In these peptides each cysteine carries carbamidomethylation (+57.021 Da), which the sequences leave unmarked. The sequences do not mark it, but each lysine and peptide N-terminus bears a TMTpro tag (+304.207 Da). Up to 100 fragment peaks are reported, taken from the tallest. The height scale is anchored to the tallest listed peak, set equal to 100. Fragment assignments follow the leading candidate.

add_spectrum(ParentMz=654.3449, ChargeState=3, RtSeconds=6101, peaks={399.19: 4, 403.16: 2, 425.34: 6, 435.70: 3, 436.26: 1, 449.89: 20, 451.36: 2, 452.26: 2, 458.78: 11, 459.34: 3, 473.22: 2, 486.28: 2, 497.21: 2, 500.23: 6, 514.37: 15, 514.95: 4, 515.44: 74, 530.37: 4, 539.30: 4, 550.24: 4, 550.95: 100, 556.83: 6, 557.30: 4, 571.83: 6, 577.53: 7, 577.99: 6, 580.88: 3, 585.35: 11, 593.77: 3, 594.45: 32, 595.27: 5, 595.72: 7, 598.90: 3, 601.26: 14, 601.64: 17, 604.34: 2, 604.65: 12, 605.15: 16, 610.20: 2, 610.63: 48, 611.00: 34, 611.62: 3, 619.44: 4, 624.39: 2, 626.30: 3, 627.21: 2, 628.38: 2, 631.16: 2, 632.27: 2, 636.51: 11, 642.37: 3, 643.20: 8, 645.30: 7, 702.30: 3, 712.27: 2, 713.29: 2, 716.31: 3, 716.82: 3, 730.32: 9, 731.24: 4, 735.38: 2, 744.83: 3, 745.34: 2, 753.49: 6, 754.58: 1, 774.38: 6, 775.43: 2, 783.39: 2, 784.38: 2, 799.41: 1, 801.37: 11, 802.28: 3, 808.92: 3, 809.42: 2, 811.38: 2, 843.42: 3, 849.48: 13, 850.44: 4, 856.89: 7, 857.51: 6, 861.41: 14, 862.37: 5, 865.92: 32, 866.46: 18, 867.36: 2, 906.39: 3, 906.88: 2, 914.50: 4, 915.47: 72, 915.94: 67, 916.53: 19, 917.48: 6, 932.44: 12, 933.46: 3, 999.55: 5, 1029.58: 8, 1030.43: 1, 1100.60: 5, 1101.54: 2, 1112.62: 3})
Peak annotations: 530.37 = y5, 645.30 = y6, 774.38 = y7, 861.41 = y8, 932.44 = y9, 539.30 = b2, 753.49 = b4, 458.78 = b5++, 1029.58 = b6, 515.44 = b6++, 1100.60 = b7, 550.95 = b7++, 594.45 = b8++, 865.92 = b13++, 915.47 = b14++, 585.35 = b8-H2O++, 754.58 = b4 iso1, 775.43 = y7 iso1, 862.37 = y8 iso1, 933.46 = y9 iso1, 1030.43 = b6 iso1, 1101.54 = b7 iso1
Candidate: SFLTYIASEDGQNVL
Confidence in the match: 90%
Monoisotopic mass: 1960.0114 Da
Matched intensity: 43%
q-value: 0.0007
Protein: Phosphate-binding protein (KY5_3809, A0A291QBG6)
Location: 336-350

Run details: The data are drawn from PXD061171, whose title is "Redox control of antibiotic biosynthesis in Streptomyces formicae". Organism: Streptomyces formicae. Recorded for this sample: material: whole-cell biomass; medium: SFM agar; time: 5 days growth. Proteins were cut into peptides with trypsin. Fragment spectra were generated by CID and measured on Orbitrap Eclipse. Fragment tolerance: 0.5 m/z.